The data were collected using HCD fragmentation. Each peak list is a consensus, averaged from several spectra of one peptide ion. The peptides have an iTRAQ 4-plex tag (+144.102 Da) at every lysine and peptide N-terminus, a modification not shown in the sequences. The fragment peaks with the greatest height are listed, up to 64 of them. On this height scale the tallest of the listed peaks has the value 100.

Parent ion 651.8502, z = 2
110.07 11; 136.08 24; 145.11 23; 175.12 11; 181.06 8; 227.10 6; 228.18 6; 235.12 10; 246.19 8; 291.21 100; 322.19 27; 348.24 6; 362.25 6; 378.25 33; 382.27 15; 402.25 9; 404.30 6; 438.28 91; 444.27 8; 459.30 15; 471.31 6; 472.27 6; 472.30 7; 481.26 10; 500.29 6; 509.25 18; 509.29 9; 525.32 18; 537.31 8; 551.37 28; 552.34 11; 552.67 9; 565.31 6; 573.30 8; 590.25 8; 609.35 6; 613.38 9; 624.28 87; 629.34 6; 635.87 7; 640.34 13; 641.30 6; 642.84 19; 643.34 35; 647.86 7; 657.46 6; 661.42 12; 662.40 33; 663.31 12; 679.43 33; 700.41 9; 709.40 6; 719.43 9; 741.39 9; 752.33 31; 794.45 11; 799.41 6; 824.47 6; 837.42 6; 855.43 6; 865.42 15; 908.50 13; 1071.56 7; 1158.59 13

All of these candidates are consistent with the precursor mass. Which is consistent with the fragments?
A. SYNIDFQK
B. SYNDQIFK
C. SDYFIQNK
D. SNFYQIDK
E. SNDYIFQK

Candidate B. b and y ions that find a matching peak: 5 for A, 11 for B, 2 for C, 2 for D and 4 for E.

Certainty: 0.99
Fragment assignments: 136.08 is imm(Y), 145.11 is cleaved tag, 291.21 is y1, 438.28 is y2, 509.25 is b3, 551.37 is y3, 624.28 is b4, 642.84 is parent-H2O²⁺, 643.34 is parent-NH3²⁺, 661.42 is y4-H2O, 662.40 is y4-NH3, 679.43 is y4, 752.33 is b5, 794.45 is y5, 837.42 is a6, 865.42 is b6, 908.50 is y6, 1071.56 is y7